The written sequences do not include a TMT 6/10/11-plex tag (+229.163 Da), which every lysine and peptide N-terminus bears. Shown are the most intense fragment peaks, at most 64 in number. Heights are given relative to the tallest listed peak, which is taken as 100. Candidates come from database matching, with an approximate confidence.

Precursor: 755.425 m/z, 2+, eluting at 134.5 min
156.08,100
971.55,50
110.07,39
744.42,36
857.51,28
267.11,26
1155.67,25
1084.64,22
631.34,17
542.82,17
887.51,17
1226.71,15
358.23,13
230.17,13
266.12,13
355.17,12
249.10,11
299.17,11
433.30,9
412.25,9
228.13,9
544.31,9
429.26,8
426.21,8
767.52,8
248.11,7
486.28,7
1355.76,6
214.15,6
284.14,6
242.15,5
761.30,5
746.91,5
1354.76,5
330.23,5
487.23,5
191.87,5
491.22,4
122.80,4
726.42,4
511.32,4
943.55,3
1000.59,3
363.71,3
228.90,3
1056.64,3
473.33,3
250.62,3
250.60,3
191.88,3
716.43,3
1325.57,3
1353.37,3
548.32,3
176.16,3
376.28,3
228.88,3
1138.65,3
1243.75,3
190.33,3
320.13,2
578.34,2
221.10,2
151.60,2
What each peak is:
y(1) +H 156.08
y(2) +Q 284.14
y(3) +A 355.17
y(4) +A 426.21
b(1) +Q 358.23
b(2) +W 544.31
b(3) +S 631.34
b(4) +L 744.42
b(5) +L 857.51
b(6) +N 971.55
b(7) +L 1084.64
b(8) +A 1155.67
b(9) +A 1226.71
b(10) +Q 1354.76
y(2)-H2O 266.12
y(2)-NH3 267.11
b(4)-H2O 726.42
b(8)-NH3 1138.65
a(1) 330.23
a(4) 716.43
a(6) 943.55
a(7) 1056.64
precursor-NH3 2+ 746.91
internal LN 228.13
internal NLA 299.17
internal LNLA 412.25
immonium H 110.07
cleaved tag 230.17
b(10) isotope 1355.76
Match: QWSLLNLAAQH (prob. 0.99)
PTMs: only the fixed ones
Elemental formula: C66[13C]4H109N18[15N]O18
Theoretical neutral mass: 1508.8303 Da
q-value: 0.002
Specificity: one end was not made by the enzyme

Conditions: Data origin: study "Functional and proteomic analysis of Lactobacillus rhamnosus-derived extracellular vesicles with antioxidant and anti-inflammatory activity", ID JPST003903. The sample derives from Lacticaseibacillus rhamnosus. Recorded for this sample: strain: BS-Pro-8 (KCTC 15876BP); material: bacterial vesicles (extracellular vesicles and cell-derived vesicles, pooled); method: TMT 6-plex, nano-LC C18, Orbitrap Exploris 480; tmt channels: extracellular vesicles and cell-derived vesicles. The peptides come from proteins digested with trypsin. Fragmentation technique: HCD.